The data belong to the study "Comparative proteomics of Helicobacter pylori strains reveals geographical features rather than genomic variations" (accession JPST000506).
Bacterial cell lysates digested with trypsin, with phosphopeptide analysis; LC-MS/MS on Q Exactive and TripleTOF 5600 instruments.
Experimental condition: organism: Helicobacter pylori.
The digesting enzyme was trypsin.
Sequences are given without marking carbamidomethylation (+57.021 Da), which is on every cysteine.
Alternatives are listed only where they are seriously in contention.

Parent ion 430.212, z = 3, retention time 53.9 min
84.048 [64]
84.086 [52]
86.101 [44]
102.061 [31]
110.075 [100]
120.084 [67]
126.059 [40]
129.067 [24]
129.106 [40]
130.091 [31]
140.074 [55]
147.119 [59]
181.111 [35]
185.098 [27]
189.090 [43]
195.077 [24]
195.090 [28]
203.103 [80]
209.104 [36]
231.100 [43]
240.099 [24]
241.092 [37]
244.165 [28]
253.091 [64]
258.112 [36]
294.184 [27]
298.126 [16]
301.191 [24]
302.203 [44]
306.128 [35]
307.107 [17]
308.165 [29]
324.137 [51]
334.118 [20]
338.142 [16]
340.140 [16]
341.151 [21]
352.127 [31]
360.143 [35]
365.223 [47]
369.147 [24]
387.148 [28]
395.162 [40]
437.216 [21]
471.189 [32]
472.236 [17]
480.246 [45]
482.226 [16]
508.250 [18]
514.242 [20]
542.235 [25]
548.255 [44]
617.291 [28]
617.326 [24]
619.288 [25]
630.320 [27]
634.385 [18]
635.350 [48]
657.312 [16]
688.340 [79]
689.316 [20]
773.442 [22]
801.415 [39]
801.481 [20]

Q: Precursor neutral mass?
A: 1287.614 Da, from (m/z − 1.00728) × 3.

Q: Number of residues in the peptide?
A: 11 residues in total.

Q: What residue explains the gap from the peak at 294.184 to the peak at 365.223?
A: The peaks are 71.039 apart, matching alanine (A) with residue mass 71.037.

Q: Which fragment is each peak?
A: 130.091 -> y1-NH3 | 203.103 -> a2 | 231.100 -> b2 | 294.184 -> y2 | 324.137 -> internal-AHD | 360.143 -> b3 | 365.223 -> y3 | 369.147 -> internal-EEQ-H2O | 387.148 -> internal-EEQ | 437.216 -> internal-IAHD | 471.189 -> b4-NH3 | 480.246 -> y4 | 617.291 -> y5 | 688.340 -> y6 | 801.415 -> y7

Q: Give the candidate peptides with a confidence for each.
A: TEEQIAHDAFK (confidence 0.99)